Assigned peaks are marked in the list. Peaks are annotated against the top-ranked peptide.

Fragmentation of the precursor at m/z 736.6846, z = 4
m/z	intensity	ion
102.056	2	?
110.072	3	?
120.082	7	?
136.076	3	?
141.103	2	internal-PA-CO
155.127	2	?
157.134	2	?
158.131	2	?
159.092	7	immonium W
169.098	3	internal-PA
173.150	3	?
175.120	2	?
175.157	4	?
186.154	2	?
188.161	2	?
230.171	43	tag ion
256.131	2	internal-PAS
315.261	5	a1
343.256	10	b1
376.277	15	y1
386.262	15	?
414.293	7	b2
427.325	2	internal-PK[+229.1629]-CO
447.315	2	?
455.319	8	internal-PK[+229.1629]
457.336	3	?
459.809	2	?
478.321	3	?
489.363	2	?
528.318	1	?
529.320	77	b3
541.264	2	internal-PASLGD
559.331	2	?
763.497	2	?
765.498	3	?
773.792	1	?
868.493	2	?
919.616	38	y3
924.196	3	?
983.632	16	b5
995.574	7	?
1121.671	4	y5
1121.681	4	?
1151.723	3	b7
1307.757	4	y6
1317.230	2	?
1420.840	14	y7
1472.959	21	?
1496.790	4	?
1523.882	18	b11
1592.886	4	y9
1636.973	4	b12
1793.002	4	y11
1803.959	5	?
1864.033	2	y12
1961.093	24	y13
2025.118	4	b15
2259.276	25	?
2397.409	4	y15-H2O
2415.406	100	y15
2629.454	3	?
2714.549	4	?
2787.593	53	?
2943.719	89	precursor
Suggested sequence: [+229.1629]-LADPK[+229.1629]PASLGDIWSDWK[+229.1629]K[+229.1629]
Confidence in the match: 99%
Theoretical neutral mass: 2942.7041 Da; Matched intensity: 72%; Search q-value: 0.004; From protein: Hypothetical lipoprotein (H16_B2304, Q0JYT8); Protein positions: 47-64; Precursor neutral mass: 2942.709 Da; Order not shown by the fragments: P4-K5, S8-L9, G10-D11, S14-D15, W16-K17

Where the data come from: The origin of the sample is Cupriavidus necator H16. The study examines how Cupriavidus necator H16 responds to nitrogen limitation, which induces PHA bioplastic production. Cells were grown 48 h in minimal gluconate medium with full or limited ammonium. They were compared by expression proteomics and by TMT-labelled thermal proteome profiling of intact cells across a heat gradient. Sample details: strain: H16; material: cells. The digest was prepared with trypsin. Tandem mass spectra were obtained on Q Exactive. Multiply charged fragments may be listed at their singly charged m/z, since the data were charge-deconvoluted.